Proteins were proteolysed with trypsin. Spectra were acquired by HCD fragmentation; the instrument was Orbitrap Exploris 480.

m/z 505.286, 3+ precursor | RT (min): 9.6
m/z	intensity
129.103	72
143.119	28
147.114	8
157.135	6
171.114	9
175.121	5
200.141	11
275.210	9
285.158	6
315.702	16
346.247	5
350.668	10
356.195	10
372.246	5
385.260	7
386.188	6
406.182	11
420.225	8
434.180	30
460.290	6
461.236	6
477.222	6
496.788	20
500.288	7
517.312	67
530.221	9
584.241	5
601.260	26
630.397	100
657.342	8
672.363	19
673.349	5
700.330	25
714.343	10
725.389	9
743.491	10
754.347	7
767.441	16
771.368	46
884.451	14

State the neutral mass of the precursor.
1512.836 Da, which is the difference m/z − 1.00728 multiplied by 3.

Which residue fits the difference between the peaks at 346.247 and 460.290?
The gap comes to 114.043. The residue that fits is asparagine (N), residue mass 114.043.

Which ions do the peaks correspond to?
* 129.103 = y1-H2O
* 143.119 = a2
* 147.114 = y1
* 171.114 = b2
* 200.141 = internal-AK
* 275.210 = y2
* 285.158 = internal-LGN
* 315.702 = y6²⁺
* 346.247 = y3
* 350.668 = b7²⁺
* 356.195 = internal-LGNA
* 372.246 = y7²⁺
* 386.188 = b8²⁺
* 460.290 = y4
* 500.288 = y5-NH3
* 517.312 = y5
* 630.397 = y6
* 700.330 = b7
* 754.347 = b8-NH3
* 771.368 = b8
* 884.451 = b9

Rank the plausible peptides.
AVKDNGDAILGNAKK (99%)

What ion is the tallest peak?
The ion at m/z 630.397 is y6, corresponding to the last 6 residues (LGNAKK), charge 1+.

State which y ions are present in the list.
y1, y2, y3, y4, y5, y6 and y7.

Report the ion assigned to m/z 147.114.
m/z 147.114 is labelled y1, which refers to the last residue (K), charge 1+.